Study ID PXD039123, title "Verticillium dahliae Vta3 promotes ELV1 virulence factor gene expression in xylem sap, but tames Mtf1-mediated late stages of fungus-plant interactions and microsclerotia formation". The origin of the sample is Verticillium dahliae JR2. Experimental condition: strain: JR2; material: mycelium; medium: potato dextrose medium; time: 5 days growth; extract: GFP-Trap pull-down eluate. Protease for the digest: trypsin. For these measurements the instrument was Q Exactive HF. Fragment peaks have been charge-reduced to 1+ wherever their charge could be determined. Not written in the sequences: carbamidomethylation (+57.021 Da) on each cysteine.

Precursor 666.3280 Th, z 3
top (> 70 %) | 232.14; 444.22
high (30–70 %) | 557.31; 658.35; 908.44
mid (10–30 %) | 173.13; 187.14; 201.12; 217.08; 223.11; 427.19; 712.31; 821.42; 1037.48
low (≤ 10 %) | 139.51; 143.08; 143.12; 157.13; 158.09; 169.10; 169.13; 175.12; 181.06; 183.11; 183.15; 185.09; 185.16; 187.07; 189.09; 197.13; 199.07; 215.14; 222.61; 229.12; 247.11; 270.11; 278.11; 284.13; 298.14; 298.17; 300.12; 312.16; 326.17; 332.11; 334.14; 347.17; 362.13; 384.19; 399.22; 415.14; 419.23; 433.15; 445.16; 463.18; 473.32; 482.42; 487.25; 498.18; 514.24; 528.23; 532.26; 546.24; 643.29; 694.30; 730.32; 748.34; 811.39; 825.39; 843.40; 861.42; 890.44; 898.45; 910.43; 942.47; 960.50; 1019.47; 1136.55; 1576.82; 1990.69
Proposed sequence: LSEDTTTLVESYTLPDGR [very high, 99%]
Modified residues: none
Monoisotopic mass: 1995.9637 Da
Mass error: -0.8 ppm
Cleavages seen: 13 of 17
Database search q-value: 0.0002
Protein match: Actin-related protein 2 (BJF96_g5229, A0A2J8C2V5)
Residues: 230-247
Protein's organism: Verticillium dahliae
Precursor neutral mass: 1995.962 Da
Stretches of unproven order: L1-S2, E3-T5
Ions assigned: {"175.12": "y(1)", "232.14": "y(2)", "347.17": "y(3)", "444.22": "y(4)", "222.61": "y(4)^2", "557.31": "y(5)", "658.35": "y(6)", "821.42": "y(7)", "908.44": "y(8)", "1037.48": "y(9)", "1136.55": "y(10)", "201.12": "b(2)", "546.24": "b(5)", "748.34": "b(7)", "861.42": "b(8)", "960.50": "b(9)", "158.09": "y(1)-17", "427.19": "y(4)-17", "890.44": "y(8)-18", "1019.47": "y(9)-18", "183.11": "b(2)-18", "312.16": "b(3)-18", "528.23": "b(5)-18", "730.32": "b(7)-18", "843.40": "b(8)-18", "942.47": "b(9)-18", "173.13": "a(2)", "187.14": "int(TL-28)", "189.09": "int(SE-28)", "197.13": "int(TL-18)", "199.07": "int(SE-18)", "215.14": "int(TL)", "217.08": "int(SE)", "229.12": "int(VE)", "270.11": "int(PDG)", "326.17": "int(LPD)", "332.11": "int(SED)", "433.15": "int(SEDT)"}